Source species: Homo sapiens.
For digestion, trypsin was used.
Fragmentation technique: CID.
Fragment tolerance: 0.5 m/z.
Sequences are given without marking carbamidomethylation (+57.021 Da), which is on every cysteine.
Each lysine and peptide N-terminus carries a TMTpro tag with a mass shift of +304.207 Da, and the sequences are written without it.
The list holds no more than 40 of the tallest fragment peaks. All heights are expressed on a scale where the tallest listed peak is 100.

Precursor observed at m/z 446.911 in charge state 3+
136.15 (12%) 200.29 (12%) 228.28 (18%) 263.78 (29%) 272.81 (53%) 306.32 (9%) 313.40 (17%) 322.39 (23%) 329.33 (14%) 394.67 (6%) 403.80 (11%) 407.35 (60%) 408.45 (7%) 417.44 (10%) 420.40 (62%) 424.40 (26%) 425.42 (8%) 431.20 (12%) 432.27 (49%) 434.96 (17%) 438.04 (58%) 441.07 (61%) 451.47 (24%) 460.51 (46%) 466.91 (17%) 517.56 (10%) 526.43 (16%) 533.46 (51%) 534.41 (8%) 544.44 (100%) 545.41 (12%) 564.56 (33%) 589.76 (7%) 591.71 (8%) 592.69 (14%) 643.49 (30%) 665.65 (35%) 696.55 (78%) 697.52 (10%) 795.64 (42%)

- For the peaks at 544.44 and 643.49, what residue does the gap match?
  The gap is 99.05, which matches valine (V), residue mass 99.07.

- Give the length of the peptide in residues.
  It contains 8 residues.

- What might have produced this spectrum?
  DLYVHTMR, 0.99

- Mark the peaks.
  m/z 136.15: immonium Y
m/z 263.78: y4-H2O++ or y6-H2O+++
m/z 272.81: y4++
m/z 306.32: y2
m/z 313.40: y5-H2O++
m/z 322.39: y5++
m/z 403.80: y6++
m/z 407.35: y3
m/z 408.45: y3 13C
m/z 420.40: b1
m/z 441.07: precursor-H2O+++
m/z 451.47: y7-H2O++
m/z 460.51: y7++
m/z 466.91: b5++
m/z 517.56: b6++
m/z 526.43: y4-H2O
m/z 533.46: b2
m/z 534.41: b2 13C
m/z 544.44: y4
m/z 545.41: y4 13C
m/z 643.49: y5
m/z 696.55: b3
m/z 697.52: b3 13C
m/z 795.64: b4